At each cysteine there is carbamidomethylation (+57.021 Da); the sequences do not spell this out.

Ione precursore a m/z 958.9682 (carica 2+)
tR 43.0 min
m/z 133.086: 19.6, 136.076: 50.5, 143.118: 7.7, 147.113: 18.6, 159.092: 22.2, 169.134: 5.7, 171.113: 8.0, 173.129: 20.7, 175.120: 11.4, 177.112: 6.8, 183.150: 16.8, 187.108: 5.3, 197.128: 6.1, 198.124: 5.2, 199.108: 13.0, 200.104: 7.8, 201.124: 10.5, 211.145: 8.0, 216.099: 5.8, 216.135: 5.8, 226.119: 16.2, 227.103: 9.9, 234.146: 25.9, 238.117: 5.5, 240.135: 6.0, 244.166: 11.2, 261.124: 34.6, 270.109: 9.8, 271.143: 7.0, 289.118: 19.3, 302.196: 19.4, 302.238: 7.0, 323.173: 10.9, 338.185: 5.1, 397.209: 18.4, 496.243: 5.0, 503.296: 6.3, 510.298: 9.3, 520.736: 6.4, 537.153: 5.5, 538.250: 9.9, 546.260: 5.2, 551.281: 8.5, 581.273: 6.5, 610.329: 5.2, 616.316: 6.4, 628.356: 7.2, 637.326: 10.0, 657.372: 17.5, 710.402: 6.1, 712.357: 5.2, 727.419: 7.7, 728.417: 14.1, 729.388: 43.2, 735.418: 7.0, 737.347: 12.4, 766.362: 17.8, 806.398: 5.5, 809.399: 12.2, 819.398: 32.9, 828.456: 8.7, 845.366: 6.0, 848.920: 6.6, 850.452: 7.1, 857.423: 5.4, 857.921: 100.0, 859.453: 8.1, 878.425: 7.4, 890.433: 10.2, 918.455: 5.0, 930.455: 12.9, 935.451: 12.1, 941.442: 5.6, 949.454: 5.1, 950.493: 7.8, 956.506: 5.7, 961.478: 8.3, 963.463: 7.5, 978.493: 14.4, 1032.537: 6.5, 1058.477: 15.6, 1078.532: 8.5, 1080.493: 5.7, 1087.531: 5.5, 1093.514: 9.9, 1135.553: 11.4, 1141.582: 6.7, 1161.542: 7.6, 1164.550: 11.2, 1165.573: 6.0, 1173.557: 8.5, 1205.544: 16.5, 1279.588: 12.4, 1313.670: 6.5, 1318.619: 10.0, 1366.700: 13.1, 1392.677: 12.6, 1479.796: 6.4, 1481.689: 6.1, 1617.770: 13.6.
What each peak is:
136.076: immonium Y
147.113: y1
216.135: y2-H2O
234.146: y2
323.173: internal PPQ
397.209: b4
510.298: y4
538.250: y9-H2O++
551.281: internal PPQLD
657.372: y5
806.398: b8-H2O
809.399: y14++
848.920: y15-H2O++
857.921: y15++
961.478: y8-NH3
978.493: y8
1080.493: b11-NH3
1093.514: y9
1164.550: y10
1279.588: y11
1392.677: y12
1617.770: y14
Top hit: TTPPQLDADGTYFLYSK [near certain, 99%]
PTMs: none
Mass error: +0.8 ppm
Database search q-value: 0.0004
Order not fixed by the main ion series: G10-Y12, L14-Y15

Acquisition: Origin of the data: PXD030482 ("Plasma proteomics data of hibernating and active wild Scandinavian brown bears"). Organism of origin: Ursus arctos arctos. Sample details: material: blood plasma (EDTA); extract: 50K MWCO filter permeate. The proteins were cleaved with trypsin. Acquired on Q Exactive HF with HCD.